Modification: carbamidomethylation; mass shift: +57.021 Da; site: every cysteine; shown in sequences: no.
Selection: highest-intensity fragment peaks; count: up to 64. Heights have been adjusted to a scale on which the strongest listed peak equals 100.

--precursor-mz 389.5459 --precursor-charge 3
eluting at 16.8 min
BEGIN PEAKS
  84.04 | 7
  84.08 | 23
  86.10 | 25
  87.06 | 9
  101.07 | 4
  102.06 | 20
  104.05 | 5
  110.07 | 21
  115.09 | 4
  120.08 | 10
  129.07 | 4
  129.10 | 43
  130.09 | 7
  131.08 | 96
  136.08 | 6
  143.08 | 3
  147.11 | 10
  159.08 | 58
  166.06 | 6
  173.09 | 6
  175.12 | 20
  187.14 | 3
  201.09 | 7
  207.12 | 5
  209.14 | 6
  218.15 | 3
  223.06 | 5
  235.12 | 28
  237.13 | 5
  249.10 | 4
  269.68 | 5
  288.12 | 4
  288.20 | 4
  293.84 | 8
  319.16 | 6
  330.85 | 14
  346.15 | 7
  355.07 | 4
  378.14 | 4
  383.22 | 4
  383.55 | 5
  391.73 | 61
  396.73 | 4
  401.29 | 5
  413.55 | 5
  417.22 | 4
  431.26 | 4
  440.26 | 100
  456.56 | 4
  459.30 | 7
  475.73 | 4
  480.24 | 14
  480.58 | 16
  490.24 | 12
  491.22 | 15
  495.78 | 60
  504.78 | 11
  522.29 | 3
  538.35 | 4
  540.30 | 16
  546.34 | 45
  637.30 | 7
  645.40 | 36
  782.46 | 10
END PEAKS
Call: SAEPHVSGVKR (confidence 0.99)
Chemical formula: C49H83N17O16; Monoisotopic mass: 1165.6204 Da; Explained intensity: 70%; Precursor neutral mass: 1165.616 Da; Cleavage: one end was not made by the enzyme; Order not fixed by the main ion series: G8-K10
Fragment matches:
84.04 → immonium E-H2O
84.08 → immonium K-NH3
102.06 → immonium E
110.07 → immonium H
131.08 → a2
159.08 → b2
173.09 → int(AE-CO)
175.12 → y1
201.09 → int(AE)
207.12 → int(PH-CO)
209.14 → int(HV-CO)
235.12 → int(PH)
237.13 → int(HV)
288.12 → b3
293.84 → y8³⁺
383.22 → y7-NH3²⁺
383.55 → prec-H2O³⁺
391.73 → y7²⁺
431.26 → y8-H2O²⁺
440.26 → y8²⁺
459.30 → y4
495.78 → y9-H2O²⁺
504.78 → y9²⁺
540.30 → y10²⁺
546.34 → y5
645.40 → y6
782.46 → y7

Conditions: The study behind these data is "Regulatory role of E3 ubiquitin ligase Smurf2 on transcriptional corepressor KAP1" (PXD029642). The biological source of the sample is Homo sapiens. Sample details: strain: HEK293T; material: cells; genotype: FLAG-KAP1 overexpression. The digestion used trypsin. The mass spectrometer used was Q Exactive, with HCD as the fragmentation method.